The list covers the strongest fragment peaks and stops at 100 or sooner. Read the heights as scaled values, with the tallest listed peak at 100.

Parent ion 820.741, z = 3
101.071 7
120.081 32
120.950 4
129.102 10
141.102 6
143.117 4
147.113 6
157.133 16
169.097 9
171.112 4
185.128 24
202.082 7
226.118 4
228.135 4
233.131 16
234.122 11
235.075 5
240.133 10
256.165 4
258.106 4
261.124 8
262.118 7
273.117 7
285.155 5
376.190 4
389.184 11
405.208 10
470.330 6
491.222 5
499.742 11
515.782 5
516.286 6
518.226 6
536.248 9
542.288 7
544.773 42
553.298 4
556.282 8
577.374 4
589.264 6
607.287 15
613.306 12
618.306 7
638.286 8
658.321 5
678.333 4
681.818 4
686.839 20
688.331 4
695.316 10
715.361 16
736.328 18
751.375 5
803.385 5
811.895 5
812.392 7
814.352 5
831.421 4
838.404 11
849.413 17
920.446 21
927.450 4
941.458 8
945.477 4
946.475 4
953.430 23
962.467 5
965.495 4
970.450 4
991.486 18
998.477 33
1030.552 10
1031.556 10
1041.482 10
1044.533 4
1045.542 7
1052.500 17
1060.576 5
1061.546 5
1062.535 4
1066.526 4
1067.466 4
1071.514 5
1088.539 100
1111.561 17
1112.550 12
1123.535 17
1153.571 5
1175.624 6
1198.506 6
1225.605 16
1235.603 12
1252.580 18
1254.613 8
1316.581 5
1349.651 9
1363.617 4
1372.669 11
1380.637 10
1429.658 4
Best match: LAASKEDPEGINFPAALEAMGSNK
Estimated confidence: very high, 99%
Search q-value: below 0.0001; Neutral mass: 2459.201 Da; Order taken from the database: L1-A2, S4-D7, P8-E9, G21-N23
Fragment assignments: 147.11 [y1], 405.21 [y4], 536.25 [y5], 607.29 [y6], 736.33 [y7], 849.41 [y8], 920.45 [y9], 991.49 [y10], 1088.54 [y11], 544.77 [y11 2+], 1235.60 [y12], 618.31 [y12 2+], 1349.65 [y13], 185.13 [b2], 256.17 [b3], 715.36 [b7], 941.46 [b9], 998.48 [b10], 499.74 [b10 2+], 1111.56 [b11], 556.28 [b11 2+], 1225.61 [b12], 613.31 [b12 2+], 1372.67 [b13], 686.84 [b13 2+], 129.10 [y1-H2O], 1071.51 [y11-NH3], 751.38 [y15-H2O 2+], 678.33 [b13-NH3 2+], 157.13 [a2], 141.10 [int(PA-CO)], 143.12 [int(GI-CO)], 169.10 [int(PA)], 171.11 [int(GI)], 202.08 [int(SN)], 228.14 [int(IN)], 234.12 [int(NF-CO)], 240.13 [int(PAA)], 262.12 [int(NF)], 285.16 [int(GIN)], 553.30 [int(PAALEA)], 658.32 [int(PEGINF)], 120.08 [immonium F]

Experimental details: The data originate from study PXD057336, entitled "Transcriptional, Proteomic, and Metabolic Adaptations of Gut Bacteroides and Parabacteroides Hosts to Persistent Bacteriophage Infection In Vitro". The peptides result from digestion with trypsin. Setup: Orbitrap Exploris 480, HCD.